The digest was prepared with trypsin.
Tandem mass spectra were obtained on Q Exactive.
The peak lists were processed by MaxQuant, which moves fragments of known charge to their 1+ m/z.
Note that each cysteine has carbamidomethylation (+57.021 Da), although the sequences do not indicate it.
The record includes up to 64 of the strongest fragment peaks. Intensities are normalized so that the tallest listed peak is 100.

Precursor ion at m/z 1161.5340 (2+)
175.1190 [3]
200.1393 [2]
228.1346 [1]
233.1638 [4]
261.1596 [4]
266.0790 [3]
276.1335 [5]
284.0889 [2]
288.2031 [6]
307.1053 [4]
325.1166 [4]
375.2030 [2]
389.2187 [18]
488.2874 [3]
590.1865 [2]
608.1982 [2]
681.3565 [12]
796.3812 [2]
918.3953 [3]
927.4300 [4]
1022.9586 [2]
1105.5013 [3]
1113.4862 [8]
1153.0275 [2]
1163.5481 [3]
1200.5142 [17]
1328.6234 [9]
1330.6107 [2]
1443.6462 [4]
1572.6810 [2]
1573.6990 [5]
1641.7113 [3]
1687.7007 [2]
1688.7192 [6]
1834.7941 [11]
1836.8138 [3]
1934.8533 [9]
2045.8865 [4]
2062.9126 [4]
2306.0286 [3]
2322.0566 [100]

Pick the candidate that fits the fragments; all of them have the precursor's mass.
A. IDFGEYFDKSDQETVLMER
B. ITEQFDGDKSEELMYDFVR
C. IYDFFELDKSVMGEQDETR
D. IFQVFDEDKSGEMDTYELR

Option D, IFQVFDEDKSGEMDTYELR. Matched b and y fragment ions: 1 for A, 1 for B, 2 for C and 16 for D.

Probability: 0.99
Fragment annotation: 175.12 y1, 200.14 internal-QV-CO, 228.13 internal-QV, 233.16 a2, 261.16 b2, 276.13 internal-FQ, 288.20 y2, 375.20 internal-FQV, 389.22 b3, 488.29 b4, 681.36 y5, 796.38 y6, 927.43 y7, 1022.96 y17-NH3 2+, 1113.49 y9, 1153.03 precursor-NH3 2+, 1200.51 y10, 1328.62 y11, 1443.65 y12, 1572.68 y13, 1641.71 b14, 1687.70 y14, 1834.79 y15, 2322.06 precursor